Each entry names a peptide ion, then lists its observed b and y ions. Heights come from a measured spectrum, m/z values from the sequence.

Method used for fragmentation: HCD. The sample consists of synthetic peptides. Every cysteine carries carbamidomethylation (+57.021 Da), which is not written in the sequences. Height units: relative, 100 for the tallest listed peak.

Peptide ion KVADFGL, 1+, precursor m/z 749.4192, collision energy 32
414.235   100 = b(4)
561.303   53 = b(5)
299.208   49 = b(3)
336.192   42 = y(3)
618.325   22 = b(6)
228.171   15 = b(2)
522.256   13 = y(5)
189.123   10 = y(2)
132.102   4 = y(1)

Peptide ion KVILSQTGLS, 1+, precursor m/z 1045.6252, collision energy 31
940.583   100 = b(9)
454.339   72 = b(4)
770.477   64 = b(7)
827.499   55 = b(8)
341.255   45 = b(3)
541.371   44 = b(5)
669.429   43 = b(6)
592.294   17 = y(6)
377.203   15 = y(4)
705.378   11 = y(7)

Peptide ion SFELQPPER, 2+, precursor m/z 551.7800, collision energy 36
498.267   100 = y(4)
868.452   42 = y(7)
235.108   41 = b(2)
739.410   34 = y(6)
364.150   28 = b(3)
626.326   27 = y(5)
175.119   13 = y(1)
401.214   8 = y(3)
477.234   4 = b(4)
249.637   3 = y(4)²⁺

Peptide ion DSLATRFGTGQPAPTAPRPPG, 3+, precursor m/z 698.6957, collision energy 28
792.436   100 = y(8)
396.722   48 = y(8)²⁺
1134.554   37 = b(11)
960.526   21 = y(10)
523.299   16 = y(5)
480.767   12 = y(10)²⁺
567.781   11 = b(11)²⁺
616.307   8 = b(12)²⁺
695.383   7 = y(7)
1302.644   7 = b(13)
594.336   6 = y(6)
270.145   5 = y(3)
644.336   5 = b(6)
889.968   5 = y(18)²⁺
1303.675   5 = y(14)
316.150   4 = b(3)
651.826   4 = b(13)²⁺
652.341   4 = y(14)²⁺
863.473   4 = y(9)
949.474   4 = b(9)
1006.495   4 = b(10)
173.092   3 = y(2)
203.066   3 = b(2)
387.187   3 = b(4)
848.426   3 = b(8)
854.450   3 = y(17)²⁺
946.510   3 = y(19)²⁺
725.875   2 = y(15)²⁺
791.405   2 = b(7)

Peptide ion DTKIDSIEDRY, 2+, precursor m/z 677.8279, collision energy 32
897.395   100 = y(7)
1010.479   74 = y(8)
782.368   48 = y(6)
569.791   30 = y(9)²⁺
458.261   19 = b(4)
620.314   18 = y(10)²⁺
338.182   17 = y(2)
453.209   11 = y(3)
582.252   11 = y(4)
345.177   9 = b(3)
695.336   8 = y(5)
182.081   6 = y(1)
573.288   6 = b(5)
1138.574   5 = y(9)
217.082   4 = b(2)
587.291   3 = b(10)²⁺
660.320   3 = b(6)

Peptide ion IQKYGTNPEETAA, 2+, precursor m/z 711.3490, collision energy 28
242.150   100 = b(2)
617.278   73 = y(6)
805.420   60 = b(7)
1180.548   50 = y(11)
631.307   42 = b(11)²⁺
580.783   38 = b(10)²⁺
262.140   33 = y(3)
161.092   32 = y(2)
516.261   29 = b(9)²⁺
1160.558   29 = b(10)
666.825   21 = b(12)²⁺
533.308   20 = b(4)
1031.516   19 = b(9)
1052.453   16 = y(10)
370.245   13 = b(3)
691.377   13 = b(6)
391.182   11 = y(4)
654.807   11 = y(12)²⁺
1261.606   10 = b(11)
590.330   7 = b(5)
731.321   7 = y(7)
451.740   4 = b(8)²⁺
1308.607   4 = y(12)
403.214   3 = b(7)²⁺
902.473   3 = b(8)

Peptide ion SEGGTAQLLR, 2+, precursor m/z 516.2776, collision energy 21
815.473   100 = y(8)
217.082   62 = b(2)
600.383   20 = y(5)
529.346   12 = y(4)
701.430   9 = y(6)
758.452   9 = y(7)
175.119   8 = y(1)
274.103   8 = b(3)
401.287   8 = y(3)
408.240   8 = y(8)²⁺
288.203   7 = y(2)
432.173   5 = b(5)
331.125   4 = b(4)
472.762   4 = y(9)²⁺
503.210   3 = b(6)
857.436   3 = b(9)
631.268   2 = b(7)
744.352   2 = b(8)

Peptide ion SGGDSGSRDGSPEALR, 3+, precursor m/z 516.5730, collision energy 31
702.329   100 = y(14)²⁺
616.305   92 = y(12)²⁺
730.840   73 = y(15)²⁺
572.789   36 = y(11)²⁺
673.818   31 = y(13)²⁺
145.061   28 = b(2)
293.171   19 = y(5)²⁺
585.336   19 = y(5)
202.082   9 = b(3)
359.240   8 = y(3)
175.119   7 = y(1)
317.109   7 = b(4)
488.283   7 = y(4)
544.278   6 = y(10)²⁺
729.389   6 = y(7)
963.376   5 = b(11)
844.416   3 = y(8)
404.141   2 = b(5)
500.762   2 = y(9)²⁺
672.367   2 = y(6)
819.323   2 = b(9)
876.344   2 = b(10)
288.203   1 = y(2)

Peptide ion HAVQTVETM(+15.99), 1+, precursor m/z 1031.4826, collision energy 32
209.103   100 = b(2)
308.172   89 = b(3)
765.389   87 = b(7)
636.346   82 = b(6)
436.230   78 = b(4)
537.278   52 = b(5)
866.437   38 = b(8)
267.101   16 = y(2)
724.318   15 = y(6)
166.053   12 = y(1)

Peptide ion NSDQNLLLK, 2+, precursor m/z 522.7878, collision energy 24
843.493   100 = y(7)
202.082   53 = b(2)
260.197   38 = y(2)
147.113   37 = y(1)
728.466   37 = y(6)
930.525   27 = y(8)
465.766   25 = y(8)²⁺
600.408   23 = y(5)
373.281   22 = y(3)
317.109   9 = b(3)
486.365   9 = y(4)
672.295   6 = b(6)
785.379   6 = b(7)
445.168   5 = b(4)
364.737   4 = y(6)²⁺
898.463   4 = b(8)
422.250   3 = y(7)²⁺
559.211   1 = b(5)

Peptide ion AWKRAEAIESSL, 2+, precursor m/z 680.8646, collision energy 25
615.317   100 = b(11)²⁺
926.521   79 = b(8)
571.801   76 = b(10)²⁺
528.285   65 = b(9)²⁺
1055.563   59 = b(9)
219.134   33 = y(2)
435.209   26 = y(4)
1142.595   23 = b(10)
306.166   19 = y(3)
813.437   19 = b(7)
463.764   18 = b(8)²⁺
132.102   13 = y(1)
742.399   13 = b(6)
258.124   8 = b(2)

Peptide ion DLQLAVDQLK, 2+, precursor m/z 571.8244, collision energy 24
673.388   100 = y(6)
786.472   94 = y(7)
357.177   62 = b(3)
602.351   45 = y(5)
503.282   32 = y(4)
229.118   31 = b(2)
914.531   28 = y(8)
457.769   25 = y(8)²⁺
470.261   21 = b(4)
541.298   17 = b(5)
640.366   7 = b(6)
147.113   5 = y(1)
388.255   5 = y(3)
260.197   4 = y(2)
337.198   2 = y(6)²⁺
514.311   2 = y(9)²⁺
996.536   2 = b(9)
883.452   1 = b(8)